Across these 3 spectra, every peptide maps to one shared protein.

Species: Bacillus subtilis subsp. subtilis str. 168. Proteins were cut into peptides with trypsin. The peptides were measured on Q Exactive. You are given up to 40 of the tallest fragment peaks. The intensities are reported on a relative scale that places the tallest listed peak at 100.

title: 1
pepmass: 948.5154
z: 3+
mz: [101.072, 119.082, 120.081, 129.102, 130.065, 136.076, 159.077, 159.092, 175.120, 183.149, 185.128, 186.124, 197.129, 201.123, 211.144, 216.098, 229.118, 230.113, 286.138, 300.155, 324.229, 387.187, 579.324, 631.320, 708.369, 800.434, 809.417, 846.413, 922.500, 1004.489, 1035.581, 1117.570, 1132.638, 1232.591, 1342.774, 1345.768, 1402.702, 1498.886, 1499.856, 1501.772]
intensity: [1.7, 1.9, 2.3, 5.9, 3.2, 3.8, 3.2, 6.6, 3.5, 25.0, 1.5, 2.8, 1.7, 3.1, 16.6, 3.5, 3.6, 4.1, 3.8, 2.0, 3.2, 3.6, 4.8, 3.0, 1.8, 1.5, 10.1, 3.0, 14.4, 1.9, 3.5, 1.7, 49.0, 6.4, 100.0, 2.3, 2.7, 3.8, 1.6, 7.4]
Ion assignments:
* 1342.77 = y12
* 1132.64 = y10
* 183.15 = internal-PL-CO
* 211.14 = internal-PL
* 922.50 = y8
* 809.42 = y7
* 1501.77 = b15
* 159.09 = Imm-W
* 1232.59 = b12
* 579.32 = y5
* 286.14 = internal-DLG
* 387.19 = internal-SALD
* 229.12 = internal-LD
* 216.10 = b3
* 175.12 = y1
* 1035.58 = y9
* 324.23 = internal-LPI
* 159.08 = b2
* 201.12 = internal-LD-CO
* 631.32 = b6
* 846.41 = b8
* 186.12 = internal-GK
* 1402.70 = b14
* 120.08 = Imm-F
* 300.16 = internal-ALD
* 1004.49 = b10
* 708.37 = y6
* 101.07 = Imm-Q
* 1117.57 = b11
* 197.13 = internal-VP
* 185.13 = internal-AL
Peptide matches:
1) GTGKWTSQSALDLGVPLPIITESVFAR, 99%

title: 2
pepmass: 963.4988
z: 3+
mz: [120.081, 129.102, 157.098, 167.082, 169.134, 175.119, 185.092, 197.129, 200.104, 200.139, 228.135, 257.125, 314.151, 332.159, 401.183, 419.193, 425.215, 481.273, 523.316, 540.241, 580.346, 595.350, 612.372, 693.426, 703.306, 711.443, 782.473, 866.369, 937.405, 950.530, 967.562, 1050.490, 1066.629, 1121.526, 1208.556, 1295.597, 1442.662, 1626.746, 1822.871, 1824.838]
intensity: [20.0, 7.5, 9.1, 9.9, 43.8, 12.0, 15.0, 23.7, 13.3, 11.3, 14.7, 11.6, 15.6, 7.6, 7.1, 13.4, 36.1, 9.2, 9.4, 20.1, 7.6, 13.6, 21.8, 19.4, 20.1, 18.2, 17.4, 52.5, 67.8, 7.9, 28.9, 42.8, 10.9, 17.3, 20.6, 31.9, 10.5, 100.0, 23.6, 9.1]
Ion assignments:
* 1626.75 = y14
* 937.41 = y7
* 866.37 = y6
* 169.13 = internal-VP-CO
* 1050.49 = y8
* 425.22 = y3
* 1295.60 = y11
* 967.56 = b10
* 197.13 = internal-VP
* 1822.87 = y16
* 612.37 = b6
* 1208.56 = y10
* 540.24 = y4
* 703.31 = y5
* 120.08 = Imm-F
* 693.43 = b7-H2O
* 711.44 = b7
* 782.47 = b8
* 1121.53 = y9
* 314.15 = internal-PSF-H2O
* 185.09 = internal-PS
* 228.14 = b2
* 595.35 = b6-NH3
* 419.19 = internal-PSFS
* 200.10 = internal-AQ
* 175.12 = y1
* 257.13 = internal-AQG
* 200.14 = a2
* 1066.63 = b11
* 1442.66 = y12
* 167.08 = internal-PS-H2O
* 157.10 = internal-GV
* 950.53 = b10-NH3
* 332.16 = internal-PSF
* 129.10 = internal-GV-CO
Peptide matches:
1) QVISLAVAQGVPVPSFSSALAYYDSYR, 99%

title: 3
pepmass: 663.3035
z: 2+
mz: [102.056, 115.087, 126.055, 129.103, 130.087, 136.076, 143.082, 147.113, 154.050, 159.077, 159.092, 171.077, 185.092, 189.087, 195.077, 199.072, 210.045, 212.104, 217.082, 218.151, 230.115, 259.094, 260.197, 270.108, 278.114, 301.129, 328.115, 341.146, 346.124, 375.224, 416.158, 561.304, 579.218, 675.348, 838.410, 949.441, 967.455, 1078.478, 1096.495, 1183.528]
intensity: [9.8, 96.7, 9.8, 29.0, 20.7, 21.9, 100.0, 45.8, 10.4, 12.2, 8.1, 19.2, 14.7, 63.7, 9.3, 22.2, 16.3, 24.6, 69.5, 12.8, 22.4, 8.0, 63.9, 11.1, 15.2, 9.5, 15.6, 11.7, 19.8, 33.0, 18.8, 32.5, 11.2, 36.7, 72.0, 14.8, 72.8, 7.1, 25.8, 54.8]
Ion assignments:
* 143.08 = b2
* 115.09 = a2
* 967.46 = y7
* 838.41 = y6
* 217.08 = internal-SE
* 260.20 = y2
* 189.09 = internal-SE-CO
* 1183.53 = y9
* 147.11 = y1
* 675.35 = y5
* 375.22 = y3
* 561.30 = y4
* 129.10 = y1-H2O
* 1096.50 = y8
* 212.10 = b3-H2O
* 230.12 = b3
* 199.07 = internal-SE-H2O
* 136.08 = Imm-Y
* 130.09 = y1-NH3
* 346.12 = internal-SEE
* 416.16 = internal-NWD
* 328.12 = internal-SEE-H2O
* 278.11 = internal-YN
* 949.44 = y7-H2O
* 159.08 = internal-AS
* 341.15 = b4-H2O
* 579.22 = internal-YNWD
* 102.06 = Imm-E
* 301.13 = internal-NW
* 159.09 = Imm-W
* 259.09 = internal-EE
* 1078.48 = y8-H2O
Peptide matches:
1) AASEEYNWDLK, 99%

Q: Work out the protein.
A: 6-phosphogluconate dehydrogenase, NADP(+)-dependent, decarboxylating (gndA, P80859).

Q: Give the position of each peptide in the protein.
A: GTGKWTSQSALDLGVPLPIITESVFAR (261-287), AASEEYNWDLK (343-353), QVISLAVAQGVPVPSFSSALAYYDSYR (407-433).

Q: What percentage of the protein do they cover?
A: 14%, that is 65 of 469 residues.